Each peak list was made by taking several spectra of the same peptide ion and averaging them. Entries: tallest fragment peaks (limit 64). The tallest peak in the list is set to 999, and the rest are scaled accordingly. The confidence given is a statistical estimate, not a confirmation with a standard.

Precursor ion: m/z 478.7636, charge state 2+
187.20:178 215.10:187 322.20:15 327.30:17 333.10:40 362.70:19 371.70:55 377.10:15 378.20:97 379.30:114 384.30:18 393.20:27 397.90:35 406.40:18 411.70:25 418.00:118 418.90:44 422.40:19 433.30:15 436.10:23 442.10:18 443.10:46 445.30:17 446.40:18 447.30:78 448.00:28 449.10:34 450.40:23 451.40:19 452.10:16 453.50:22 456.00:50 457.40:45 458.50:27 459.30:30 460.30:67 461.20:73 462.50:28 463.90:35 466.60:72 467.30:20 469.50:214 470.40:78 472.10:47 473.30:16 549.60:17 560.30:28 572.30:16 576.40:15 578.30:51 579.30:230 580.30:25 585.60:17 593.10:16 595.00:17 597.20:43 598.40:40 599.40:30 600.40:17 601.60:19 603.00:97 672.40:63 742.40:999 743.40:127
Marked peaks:
y3 +GFR 379.30
y5 +VT 579.30
y6 +Y 742.40
y6^2 371.70
b2 +TL 215.10
b3 +Y 378.20
b5 +VT 578.30
b4-H2O 459.30
b5-H2O 560.30
a2 187.20
precursor-H2O^2 469.50
y5 M+1 580.30
y6 M+1 743.40
Interpretation: TLYVTGFR [strong, 90%]
Modifications: none; Calculated mass: 955.5127 Da; Cleavages seen: 3 of 7; Residues whose order the peaks leave open: T1-L2, V4-T5, G6-R8

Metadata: Sample from Schizosaccharomyces pombe. The fragments were produced by CID. Fragment tolerance: 0.5 m/z.